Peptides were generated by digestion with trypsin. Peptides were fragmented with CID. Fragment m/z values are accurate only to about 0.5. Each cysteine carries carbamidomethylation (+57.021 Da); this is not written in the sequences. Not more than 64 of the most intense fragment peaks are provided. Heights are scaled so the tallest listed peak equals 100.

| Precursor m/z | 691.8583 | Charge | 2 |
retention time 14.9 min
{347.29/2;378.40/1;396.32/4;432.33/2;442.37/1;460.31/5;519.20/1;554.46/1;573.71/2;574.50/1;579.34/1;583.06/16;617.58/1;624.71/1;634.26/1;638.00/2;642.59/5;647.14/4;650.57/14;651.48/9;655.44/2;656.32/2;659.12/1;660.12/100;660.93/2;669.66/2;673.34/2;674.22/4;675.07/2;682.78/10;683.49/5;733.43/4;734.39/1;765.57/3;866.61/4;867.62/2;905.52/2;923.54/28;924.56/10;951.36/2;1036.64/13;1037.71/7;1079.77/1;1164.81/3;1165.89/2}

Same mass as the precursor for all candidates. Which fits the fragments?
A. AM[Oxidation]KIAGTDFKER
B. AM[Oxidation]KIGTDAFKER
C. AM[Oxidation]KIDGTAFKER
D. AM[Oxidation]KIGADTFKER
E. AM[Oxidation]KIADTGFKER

Candidate B, AM[Oxidation]KIGTDAFKER. b and y ions matched in the spectrum: 12 for A, 16 for B, 14 for C, 13 for D and 12 for E.

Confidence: almost certain, 99%
Peak annotations:
| m/z | ion |
|---|---|
| 650.57 | y5 |
| 765.57 | y6 |
| 866.61 | y7 |
| 923.54 | y8 |
| 1036.64 | y9 |
| 1164.81 | y10 |
| 583.06 | y10++ |
| 460.31 | b4 |
| 733.43 | b7 |
| 905.52 | y8-H2O |
| 682.78 | prec-H2O++ |
| 734.39 | b7 M+1 |
| 867.62 | y7 M+1 |
| 924.56 | y8 M+1 |
| 1037.71 | y9 M+1 |
| 1165.89 | y10 M+1 |